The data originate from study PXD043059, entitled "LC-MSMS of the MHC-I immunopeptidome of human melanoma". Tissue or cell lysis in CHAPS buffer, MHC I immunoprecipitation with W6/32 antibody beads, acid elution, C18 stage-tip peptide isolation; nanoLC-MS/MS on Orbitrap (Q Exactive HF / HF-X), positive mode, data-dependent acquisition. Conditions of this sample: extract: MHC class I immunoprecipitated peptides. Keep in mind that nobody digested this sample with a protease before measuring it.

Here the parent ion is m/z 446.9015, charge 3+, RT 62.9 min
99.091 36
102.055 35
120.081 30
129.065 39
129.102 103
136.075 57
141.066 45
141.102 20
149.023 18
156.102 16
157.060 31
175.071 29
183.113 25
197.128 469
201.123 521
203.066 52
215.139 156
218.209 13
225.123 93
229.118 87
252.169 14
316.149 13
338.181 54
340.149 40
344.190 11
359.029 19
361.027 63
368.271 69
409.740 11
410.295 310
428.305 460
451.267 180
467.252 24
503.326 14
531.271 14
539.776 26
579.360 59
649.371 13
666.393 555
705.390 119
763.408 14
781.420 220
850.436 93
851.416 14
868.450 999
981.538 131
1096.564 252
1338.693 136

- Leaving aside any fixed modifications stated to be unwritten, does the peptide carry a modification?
  No.

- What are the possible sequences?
  - ELDISDSKIRY | very high

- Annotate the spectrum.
    338.181 y2
  451.267 y3
  579.360 y4
  666.393 y5
  781.420 y6
  868.450 y7
  981.538 y8
  1096.564 y9
  649.371 y5-NH3
  763.408 y6-H2O
  850.436 y7-H2O
  539.776 y9-H2O 2+
  225.123 b2-H2O
  340.149 b3-H2O
  102.055 a1
  215.139 a2
  1338.693 prec
  175.071 int SD-CO
  183.113 int IS-H2O
  201.123 int IS
  203.066 int SD
  229.118 int LD
  316.149 int DIS
  136.075 imm(Y)

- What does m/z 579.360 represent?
  mz=579.360; ion=y4; description=the last 4 residues (KIRY), charge 1+

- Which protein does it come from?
  NADPH--cytochrome P450 reductase (POR, P16435), residues 304 to 314.